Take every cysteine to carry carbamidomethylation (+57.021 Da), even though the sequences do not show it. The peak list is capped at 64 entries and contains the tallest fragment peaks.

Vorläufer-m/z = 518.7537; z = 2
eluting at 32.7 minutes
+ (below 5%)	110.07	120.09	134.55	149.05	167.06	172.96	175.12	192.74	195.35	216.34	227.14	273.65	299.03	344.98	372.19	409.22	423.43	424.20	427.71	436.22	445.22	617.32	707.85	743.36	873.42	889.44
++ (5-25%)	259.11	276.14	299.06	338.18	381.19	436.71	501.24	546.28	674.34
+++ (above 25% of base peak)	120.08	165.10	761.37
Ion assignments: 175.12 y1 | 338.18 y2 | 409.22 y3 | 546.28 y4 | 273.65 y4(2+) | 617.32 y5 | 674.34 y6 | 761.37 y7 | 381.19 y7(2+) | 889.44 y8 | 445.22 y8(2+) | 276.14 b2 | 743.36 y7-H2O | 372.19 y7-H2O(2+) | 436.22 y8-H2O(2+) | 436.71 y8-NH3(2+) | 259.11 b2-NH3 | 110.07 H immonium | 120.08 F immonium
Putative peptide: FQSGAHAYR, probability 99%
Formula: C46H65N15O13 | Precursor error: +4.1 ppm | Matched intensity: 75% | Taxon: Homo sapiens | Order not shown by the fragments: none

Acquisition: In terms of species, the sample is from Homo sapiens. Fragmentation = HCD.